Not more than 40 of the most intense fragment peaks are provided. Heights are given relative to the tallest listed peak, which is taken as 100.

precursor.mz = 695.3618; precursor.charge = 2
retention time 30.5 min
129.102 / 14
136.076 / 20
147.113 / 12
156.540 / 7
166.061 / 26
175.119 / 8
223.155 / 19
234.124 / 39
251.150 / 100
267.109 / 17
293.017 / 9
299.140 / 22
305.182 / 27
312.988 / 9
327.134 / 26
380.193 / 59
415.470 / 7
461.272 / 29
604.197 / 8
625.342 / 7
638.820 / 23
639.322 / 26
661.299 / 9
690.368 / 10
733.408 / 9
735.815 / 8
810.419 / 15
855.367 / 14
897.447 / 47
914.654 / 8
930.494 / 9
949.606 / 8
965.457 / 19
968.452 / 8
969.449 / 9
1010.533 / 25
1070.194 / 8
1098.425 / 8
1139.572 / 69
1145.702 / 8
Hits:
  LHEISWYGVGTK (prob. 0.99)
Modifications: none
Calculated monoisotopic mass: 1388.7089 Da
Precursor error: +0.1 ppm
Cleavages seen: 8 of 11
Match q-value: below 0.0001
From protein: Leucine-rich repeat-containing protein, typical subtype (Fjoh_3247, A5FEV4)
Location: 1594-1605
Species: Flavobacterium johnsoniae
Identified fragments:
- y1, 147.113
- y3, 305.182
- y5, 461.272
- y7, 810.419
- y8, 897.447
- y9, 1010.533
- y10, 1139.572
- y11^2, 638.820
- b2, 251.150
- b3, 380.193
- y1-18, 129.102
- a2, 223.155
- int(HE), 267.109
- immonium Y, 136.076
- y11^2+i, 639.322

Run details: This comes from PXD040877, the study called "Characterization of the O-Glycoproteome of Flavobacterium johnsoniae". The sample analysed here came from Flavobacterium johnsoniae UW101. Recorded for this sample: strain: UW101; extract: SDS-PAGE gel bands, trypsin digest. The digesting enzyme was trypsin. Instrument: Orbitrap Fusion Lumos.